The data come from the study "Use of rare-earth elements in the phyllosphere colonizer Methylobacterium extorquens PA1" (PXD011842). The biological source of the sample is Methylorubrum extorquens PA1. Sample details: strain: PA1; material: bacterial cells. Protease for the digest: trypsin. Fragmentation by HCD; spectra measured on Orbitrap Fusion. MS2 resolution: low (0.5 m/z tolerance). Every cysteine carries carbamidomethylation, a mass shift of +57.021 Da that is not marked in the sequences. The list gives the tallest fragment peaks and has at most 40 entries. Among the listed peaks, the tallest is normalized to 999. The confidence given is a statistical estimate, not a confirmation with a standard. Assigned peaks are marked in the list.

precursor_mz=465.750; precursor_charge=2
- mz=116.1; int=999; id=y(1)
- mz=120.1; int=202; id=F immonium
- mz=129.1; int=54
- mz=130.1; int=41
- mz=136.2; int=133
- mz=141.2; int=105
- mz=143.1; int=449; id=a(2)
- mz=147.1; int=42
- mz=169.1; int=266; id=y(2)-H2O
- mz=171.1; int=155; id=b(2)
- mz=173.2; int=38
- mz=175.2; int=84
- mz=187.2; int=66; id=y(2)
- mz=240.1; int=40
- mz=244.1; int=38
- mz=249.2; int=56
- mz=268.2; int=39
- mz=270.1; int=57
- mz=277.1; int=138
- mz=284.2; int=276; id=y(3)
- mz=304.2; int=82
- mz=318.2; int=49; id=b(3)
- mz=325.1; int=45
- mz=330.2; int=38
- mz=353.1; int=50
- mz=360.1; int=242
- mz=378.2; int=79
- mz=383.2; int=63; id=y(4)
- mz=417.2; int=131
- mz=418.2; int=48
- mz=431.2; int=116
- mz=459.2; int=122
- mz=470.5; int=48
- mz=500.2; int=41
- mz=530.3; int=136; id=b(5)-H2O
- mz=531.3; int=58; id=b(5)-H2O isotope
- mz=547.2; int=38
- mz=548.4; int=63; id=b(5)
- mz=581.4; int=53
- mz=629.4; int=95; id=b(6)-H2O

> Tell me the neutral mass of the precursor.
929.485 Da. Working: subtract the proton mass 1.00728 from the m/z, then multiply by 2.

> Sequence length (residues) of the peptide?
Number of residues: 9.

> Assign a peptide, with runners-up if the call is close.
AVFETVPAP (prob. 0.99)